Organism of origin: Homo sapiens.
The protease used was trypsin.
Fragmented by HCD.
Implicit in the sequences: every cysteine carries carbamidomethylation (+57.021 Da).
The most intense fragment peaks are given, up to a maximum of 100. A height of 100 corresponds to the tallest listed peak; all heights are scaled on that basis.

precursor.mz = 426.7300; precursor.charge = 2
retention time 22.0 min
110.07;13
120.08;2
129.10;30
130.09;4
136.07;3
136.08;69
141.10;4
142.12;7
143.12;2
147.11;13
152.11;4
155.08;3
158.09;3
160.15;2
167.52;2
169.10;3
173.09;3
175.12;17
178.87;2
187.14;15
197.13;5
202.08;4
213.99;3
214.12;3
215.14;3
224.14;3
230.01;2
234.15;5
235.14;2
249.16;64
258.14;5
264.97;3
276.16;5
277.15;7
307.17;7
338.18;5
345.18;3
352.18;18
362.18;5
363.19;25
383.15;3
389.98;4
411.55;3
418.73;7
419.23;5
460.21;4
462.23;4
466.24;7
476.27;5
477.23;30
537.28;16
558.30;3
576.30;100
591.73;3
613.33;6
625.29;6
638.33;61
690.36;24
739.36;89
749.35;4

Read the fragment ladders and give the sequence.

The precursor at m/z 426.7300, charge 2+, has a neutral mass of 851.445 Da.

For the y series, read from the C-terminus and start from water plus a proton (19.018):
y1 147.11: +128.09 = K
y2 276.16: +129.05 = E
y3 363.19: +87.03 = S
y4 477.23: +114.04 = N
y5 576.30: +99.07 = V
y6 739.36: +163.06 = Y
Final y -> MH+: 113.09 = L/I

The spectrum matches LYVNSEK, whose calculated mass is 851.439 Da. These steps cannot tell L from I.

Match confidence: 99%
Peak assignments:
mz,ion
129.10,y(1)-H2O
130.09,y(1)-NH3
136.08,immonium Y
147.11,y(1)
202.08,int(NS)
214.12,int(VN)
249.16,a(2)
258.14,y(2)-H2O
276.16,y(2)
277.15,b(2)
345.18,y(3)-H2O
363.19,y(3)
477.23,y(4)
576.30,y(5)
739.36,y(6)